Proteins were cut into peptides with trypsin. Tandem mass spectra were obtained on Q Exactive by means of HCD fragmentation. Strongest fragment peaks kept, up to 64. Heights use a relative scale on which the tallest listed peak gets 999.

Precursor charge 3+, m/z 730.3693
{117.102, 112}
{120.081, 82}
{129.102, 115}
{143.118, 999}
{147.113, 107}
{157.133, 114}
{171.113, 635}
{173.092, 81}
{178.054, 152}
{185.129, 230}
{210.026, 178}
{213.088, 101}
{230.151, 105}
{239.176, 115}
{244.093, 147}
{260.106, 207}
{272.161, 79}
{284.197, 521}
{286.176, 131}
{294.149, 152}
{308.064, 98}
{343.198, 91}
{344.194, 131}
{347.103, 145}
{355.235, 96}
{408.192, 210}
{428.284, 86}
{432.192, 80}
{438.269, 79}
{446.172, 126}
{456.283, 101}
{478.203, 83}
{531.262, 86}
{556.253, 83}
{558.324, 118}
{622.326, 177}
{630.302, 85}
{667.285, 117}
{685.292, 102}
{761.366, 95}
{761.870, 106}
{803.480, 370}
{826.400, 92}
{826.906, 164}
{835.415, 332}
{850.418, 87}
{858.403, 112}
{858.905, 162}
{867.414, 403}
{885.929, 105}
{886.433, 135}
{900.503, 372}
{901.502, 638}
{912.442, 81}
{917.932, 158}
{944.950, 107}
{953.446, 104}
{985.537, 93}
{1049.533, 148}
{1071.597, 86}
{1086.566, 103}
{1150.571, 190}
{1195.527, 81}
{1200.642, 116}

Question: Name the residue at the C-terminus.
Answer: K, that is, lysine.

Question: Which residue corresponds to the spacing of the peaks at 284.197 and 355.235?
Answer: The spacing of 71.038 matches alanine (A), whose residue mass is 71.037.

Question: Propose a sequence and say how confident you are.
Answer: GILATPDFSHTGELQTLNM(+15.99)K
Assignment confidence: 99%

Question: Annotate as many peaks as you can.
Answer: a2 at 143.118 | b2 at 171.113 | b3 at 284.197 | y15 2+ at 867.414 | y15-CH4SO 2+ at 835.415 | LA internal at 185.129 | y3 at 408.192 | y10 at 1150.571 | y5 at 622.326 | b16-NH3 2+ isotope at 826.906 | y15-NH3 2+ at 858.905 | y16 2+ at 917.932 | y2 at 294.149 | y9 at 1049.533 | y3-CH4SO at 344.194 | LAT internal at 286.176 | y5-CH4SO at 558.324 | y1-H2O at 129.102 | LA-CO internal at 157.133 | y15-H2O 2+ at 858.403 | y1 at 147.113 | y17-NH3 2+ at 944.950 | y13 2+ isotope at 761.870 | y2-CH4SO at 230.151 | y17 2+ at 953.446 | PDFSHT internal at 685.292 | b5 at 456.283 | PD internal at 213.088 | b4 at 355.235 | y13 2+ at 761.366 | y9-CH4SO at 985.537 | b16-NH3 2+ at 826.400 | LQT internal at 343.198 | a5 at 428.284 | immonium F at 120.081 | AT internal at 173.092 | b5-H2O at 438.269